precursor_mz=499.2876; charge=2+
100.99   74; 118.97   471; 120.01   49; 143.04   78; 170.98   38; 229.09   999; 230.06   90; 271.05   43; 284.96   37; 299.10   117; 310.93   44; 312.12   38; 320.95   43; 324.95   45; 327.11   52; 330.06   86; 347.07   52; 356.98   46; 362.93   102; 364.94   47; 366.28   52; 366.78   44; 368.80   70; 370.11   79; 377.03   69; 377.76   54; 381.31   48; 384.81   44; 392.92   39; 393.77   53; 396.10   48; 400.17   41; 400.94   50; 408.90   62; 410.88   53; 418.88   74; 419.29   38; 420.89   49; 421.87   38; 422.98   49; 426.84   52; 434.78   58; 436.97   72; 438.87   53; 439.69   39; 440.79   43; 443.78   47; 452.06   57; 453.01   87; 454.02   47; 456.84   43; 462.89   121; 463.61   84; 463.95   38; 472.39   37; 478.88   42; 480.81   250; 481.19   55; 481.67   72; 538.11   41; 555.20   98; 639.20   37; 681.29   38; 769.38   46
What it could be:
* GLQAANITPL - 0.99
PTMs: none | Calculated monoisotopic mass: 996.5604 Da | Error: +0.3 ppm | Observed mass: 996.561 Da | Stretches of unproven order: G1-L2, A5-N6, P9-L10
Matched peaks:
m/z 143.04: a2
m/z 170.98: b2
m/z 229.09: y2
m/z 271.05: a3
m/z 299.10: b3
m/z 330.06: y3
m/z 370.11: b4
m/z 555.20: b6
m/z 681.29: y7-H2O
m/z 769.38: b8

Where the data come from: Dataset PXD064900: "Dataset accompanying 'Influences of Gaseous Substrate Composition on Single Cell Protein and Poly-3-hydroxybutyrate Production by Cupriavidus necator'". The sample is from Cupriavidus necator H16. Sample conditions: strain: H16 (ATCC 17699); material: cell pellet; medium: defined minimal medium DSM 55 modified. The enzyme used for digestion was trypsin. MS instrument: Orbitrap Fusion Lumos. Fragment m/z values are accurate only to about 0.5.